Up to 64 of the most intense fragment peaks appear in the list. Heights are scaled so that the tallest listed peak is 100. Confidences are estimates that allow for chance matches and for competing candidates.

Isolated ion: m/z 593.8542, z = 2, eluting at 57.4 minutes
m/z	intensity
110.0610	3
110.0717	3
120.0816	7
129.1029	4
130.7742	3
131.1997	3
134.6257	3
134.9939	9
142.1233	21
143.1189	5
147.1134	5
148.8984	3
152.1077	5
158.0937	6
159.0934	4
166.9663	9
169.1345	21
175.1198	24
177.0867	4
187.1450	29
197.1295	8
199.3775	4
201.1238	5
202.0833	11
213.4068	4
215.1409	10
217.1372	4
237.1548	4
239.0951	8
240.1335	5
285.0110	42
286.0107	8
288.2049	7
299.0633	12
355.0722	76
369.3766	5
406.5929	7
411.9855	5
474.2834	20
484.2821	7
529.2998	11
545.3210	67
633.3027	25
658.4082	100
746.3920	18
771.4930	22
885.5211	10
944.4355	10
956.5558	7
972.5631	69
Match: LTSNIIAWLR
Posterior probability: 99%
Formula: C55H91N15O14
Error: +5.8 ppm
Matched intensity: 52%
Bond coverage: 8 of 9
Protein: Exocyst complex component 3 (EXOC3, O60645)
Neutral mass: 1185.694 Da
Fragment matches:
m/z 158.09: y1-NH3
m/z 159.09: immonium W
m/z 175.12: y1
m/z 187.15: a2
m/z 197.13: b2-H2O
m/z 202.08: int SN
m/z 215.14: b2
m/z 288.20: y2
m/z 474.28: y3
m/z 529.30: b5
m/z 545.32: y4
m/z 658.41: y5
m/z 771.49: y6
m/z 885.52: y7
m/z 972.56: y8

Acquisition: Derived from Homo sapiens. Precursor fragmentation: HCD.